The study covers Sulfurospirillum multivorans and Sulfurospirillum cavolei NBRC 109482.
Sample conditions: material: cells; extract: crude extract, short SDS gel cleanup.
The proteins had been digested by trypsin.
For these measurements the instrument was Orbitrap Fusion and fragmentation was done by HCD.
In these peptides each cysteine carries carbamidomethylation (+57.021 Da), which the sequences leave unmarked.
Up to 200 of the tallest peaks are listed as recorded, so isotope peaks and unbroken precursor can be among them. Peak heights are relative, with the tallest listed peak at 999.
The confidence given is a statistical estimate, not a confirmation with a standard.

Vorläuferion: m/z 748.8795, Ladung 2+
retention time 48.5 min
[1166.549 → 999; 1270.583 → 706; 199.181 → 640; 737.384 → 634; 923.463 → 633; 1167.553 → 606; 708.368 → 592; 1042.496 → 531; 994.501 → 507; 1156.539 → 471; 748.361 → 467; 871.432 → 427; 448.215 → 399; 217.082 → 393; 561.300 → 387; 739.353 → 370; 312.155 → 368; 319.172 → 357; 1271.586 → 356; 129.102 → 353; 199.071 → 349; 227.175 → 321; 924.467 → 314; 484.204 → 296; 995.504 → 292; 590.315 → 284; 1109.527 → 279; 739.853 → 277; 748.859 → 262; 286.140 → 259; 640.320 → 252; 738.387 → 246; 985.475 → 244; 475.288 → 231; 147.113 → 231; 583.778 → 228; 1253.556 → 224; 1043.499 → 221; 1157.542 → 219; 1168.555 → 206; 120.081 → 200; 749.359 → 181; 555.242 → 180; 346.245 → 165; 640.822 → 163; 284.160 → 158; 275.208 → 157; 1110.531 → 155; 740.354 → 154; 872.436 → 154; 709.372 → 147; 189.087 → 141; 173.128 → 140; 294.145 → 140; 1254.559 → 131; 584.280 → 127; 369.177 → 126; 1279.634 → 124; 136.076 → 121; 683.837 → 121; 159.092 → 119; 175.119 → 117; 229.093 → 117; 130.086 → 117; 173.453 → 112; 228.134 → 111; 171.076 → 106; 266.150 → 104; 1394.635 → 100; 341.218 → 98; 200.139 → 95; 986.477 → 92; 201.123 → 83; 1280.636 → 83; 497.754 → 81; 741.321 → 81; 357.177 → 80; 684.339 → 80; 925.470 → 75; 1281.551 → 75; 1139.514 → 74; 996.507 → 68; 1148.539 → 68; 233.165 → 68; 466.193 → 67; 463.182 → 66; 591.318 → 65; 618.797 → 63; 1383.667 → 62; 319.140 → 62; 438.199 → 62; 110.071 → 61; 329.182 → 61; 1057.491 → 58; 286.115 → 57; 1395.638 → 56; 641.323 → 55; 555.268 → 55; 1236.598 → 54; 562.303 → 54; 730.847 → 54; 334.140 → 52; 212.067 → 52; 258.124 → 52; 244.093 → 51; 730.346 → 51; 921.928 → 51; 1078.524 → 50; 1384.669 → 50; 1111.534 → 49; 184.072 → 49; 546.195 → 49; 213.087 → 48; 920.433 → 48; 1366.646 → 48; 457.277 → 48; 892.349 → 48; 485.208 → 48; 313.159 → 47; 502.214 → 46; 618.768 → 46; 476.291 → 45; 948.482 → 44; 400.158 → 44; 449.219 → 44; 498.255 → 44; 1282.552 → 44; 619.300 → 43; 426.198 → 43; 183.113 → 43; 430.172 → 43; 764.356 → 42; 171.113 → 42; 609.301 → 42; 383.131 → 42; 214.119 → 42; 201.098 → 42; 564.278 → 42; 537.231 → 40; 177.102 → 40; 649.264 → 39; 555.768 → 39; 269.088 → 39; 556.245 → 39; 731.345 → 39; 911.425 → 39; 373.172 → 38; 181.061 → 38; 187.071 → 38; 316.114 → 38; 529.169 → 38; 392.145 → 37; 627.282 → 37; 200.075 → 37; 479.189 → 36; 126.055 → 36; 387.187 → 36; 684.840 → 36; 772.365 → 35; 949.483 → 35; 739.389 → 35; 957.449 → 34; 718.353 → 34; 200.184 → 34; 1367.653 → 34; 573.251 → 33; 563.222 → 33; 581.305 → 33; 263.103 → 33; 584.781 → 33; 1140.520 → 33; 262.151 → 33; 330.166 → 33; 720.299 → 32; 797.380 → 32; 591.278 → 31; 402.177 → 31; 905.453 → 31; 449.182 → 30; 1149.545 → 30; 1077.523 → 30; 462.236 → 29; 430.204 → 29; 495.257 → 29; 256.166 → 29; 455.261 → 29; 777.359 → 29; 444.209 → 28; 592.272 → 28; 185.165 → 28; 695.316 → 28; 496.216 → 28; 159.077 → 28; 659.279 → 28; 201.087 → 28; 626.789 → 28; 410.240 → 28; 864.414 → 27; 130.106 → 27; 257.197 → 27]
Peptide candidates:
#1 ILNNGNYFIEGSR (99%)
PTMs: none | Molecular formula: C66H101N19O21 | Monoisotopic mass: 1495.7419 Da | Explained intensity: 32% | Backbone bonds with an ion: 12 of 12 | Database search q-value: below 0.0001 | Precursor neutral mass: 1495.744 Da | Residues whose order the peaks leave open: none
Peak labels: 175.119: y1; 262.151: y2; 319.172: y3; 448.215: y4; 561.300: y5; 708.368: y6; 871.432: y7; 985.475: y8; 1042.496: y9; 1156.539: y10; 1270.583: y11; 1383.667: y12; 227.175: b2; 341.218: b3; 455.261: b4; 430.204: y4-H2O; 1139.514: y10-NH3; 1253.556: y11-NH3; 626.789: y11-H2O 2+; 627.282: y11-NH3 2+; 1366.646: y12-NH3; 495.257: b5-NH3; 609.301: b6-NH3; 772.365: b7-NH3; 199.181: a2; 286.115: int NNG; 387.187: int IEGS; 400.158: int NNGN; 449.182: int NGNY; 120.081: immonium F; 136.076: immonium Y; 200.184: a2 isotope; 449.219: y4 isotope; 562.303: y5 isotope; 709.372: y6 isotope; 872.436: y7 isotope; 986.477: y8 isotope; 1043.499: y9 isotope; 1140.520: y10-NH3 isotope; 1157.542: y10 isotope; 1254.559: y11-NH3 isotope; 1271.586: y11 isotope; 1367.653: y12-NH3 isotope; 1384.669: y12 isotope